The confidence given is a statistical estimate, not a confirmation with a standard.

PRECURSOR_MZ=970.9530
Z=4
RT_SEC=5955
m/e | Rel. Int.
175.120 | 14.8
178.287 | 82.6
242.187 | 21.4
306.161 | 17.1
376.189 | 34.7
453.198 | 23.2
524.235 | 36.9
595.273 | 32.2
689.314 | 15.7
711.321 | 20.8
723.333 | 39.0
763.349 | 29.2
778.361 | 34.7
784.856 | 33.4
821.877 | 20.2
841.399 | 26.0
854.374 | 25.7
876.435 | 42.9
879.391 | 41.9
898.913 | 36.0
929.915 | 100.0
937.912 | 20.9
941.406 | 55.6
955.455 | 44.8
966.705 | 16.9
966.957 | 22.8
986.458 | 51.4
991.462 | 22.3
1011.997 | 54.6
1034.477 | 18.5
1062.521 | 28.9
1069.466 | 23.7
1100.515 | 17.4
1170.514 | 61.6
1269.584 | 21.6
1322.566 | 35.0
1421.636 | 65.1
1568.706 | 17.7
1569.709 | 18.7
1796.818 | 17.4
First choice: SGM(ox)NPFLLDSEDVFIDLLTDSGTGAVTQSMQAAM(ox)MR - favoured; alternatively SGM(ox)NPFLLDSEDVFIDLLTDSGTGAVTQSMQAAMM(ox)R - outside chance
From protein: Tryptophanase (tnaA, Q8XB34)
Position in protein: 34-69
Neutral mass: 3879.783 Da
Fragment annotation for the first candidate:
- 175.120: y1
- 306.161: y2
- 376.189: FID internal
- 453.198: y3
- 524.235: y4
- 595.273: y5
- 723.333: y6
- 763.349: b7
- 778.361: y15^2+
- 821.877: y16^2+
- 854.374: y7
- 876.435: b8
- 879.391: y17^2+
- 929.915: y18^2+
- 941.406: y8
- 966.705: precursor-NH3^4+
- 966.957: precursor-NH3^4+ M+1
- 986.458: y19^2+
- 991.462: b9
- 1034.477: y20-NH3^2+
- 1069.466: y9
- 1100.515: y21^2+
- 1170.514: y10
- 1269.584: y11
- 1322.566: b12
- 1421.636: b13
- 1568.706: b14
- 1569.709: b14 M+1
- 1796.818: b16

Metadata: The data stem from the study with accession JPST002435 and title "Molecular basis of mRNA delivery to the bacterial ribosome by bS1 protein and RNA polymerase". The sample analysed here came from Escherichia coli. Digested with trypsin. Fragmentation by HCD; spectra measured on Orbitrap Fusion Lumos.